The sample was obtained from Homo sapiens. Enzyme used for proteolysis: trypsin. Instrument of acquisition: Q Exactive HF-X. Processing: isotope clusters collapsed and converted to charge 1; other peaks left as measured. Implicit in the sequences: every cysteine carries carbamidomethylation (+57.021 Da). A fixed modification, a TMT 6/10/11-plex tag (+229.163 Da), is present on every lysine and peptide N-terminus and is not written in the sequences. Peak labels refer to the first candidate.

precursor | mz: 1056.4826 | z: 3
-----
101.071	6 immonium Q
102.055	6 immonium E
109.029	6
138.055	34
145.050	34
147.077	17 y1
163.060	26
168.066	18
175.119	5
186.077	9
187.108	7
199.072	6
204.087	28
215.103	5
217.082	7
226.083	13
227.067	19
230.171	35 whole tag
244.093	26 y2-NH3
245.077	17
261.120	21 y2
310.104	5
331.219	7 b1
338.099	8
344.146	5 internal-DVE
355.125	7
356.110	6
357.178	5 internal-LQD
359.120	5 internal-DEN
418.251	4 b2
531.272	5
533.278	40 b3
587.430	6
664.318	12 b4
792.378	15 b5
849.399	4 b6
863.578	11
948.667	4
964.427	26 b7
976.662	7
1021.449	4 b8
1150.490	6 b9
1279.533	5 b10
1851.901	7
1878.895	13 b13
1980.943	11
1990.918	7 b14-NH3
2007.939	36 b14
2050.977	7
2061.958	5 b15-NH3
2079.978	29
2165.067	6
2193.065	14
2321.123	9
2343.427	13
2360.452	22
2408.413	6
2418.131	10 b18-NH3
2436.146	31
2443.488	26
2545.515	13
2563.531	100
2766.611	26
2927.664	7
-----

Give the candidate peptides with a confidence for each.
  TSDMQGDGEEQNKEALQDVEDENQ [almost certain]

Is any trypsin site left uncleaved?
Yes, 1; the enzyme did not cut after K13.

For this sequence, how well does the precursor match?
That is an error of +0.3 ppm, since the calculated m/z is 1056.4823.

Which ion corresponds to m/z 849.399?
The identity of the m/z 849.399 peak is b6: the first 6 residues (TSDMQG), charge 1+.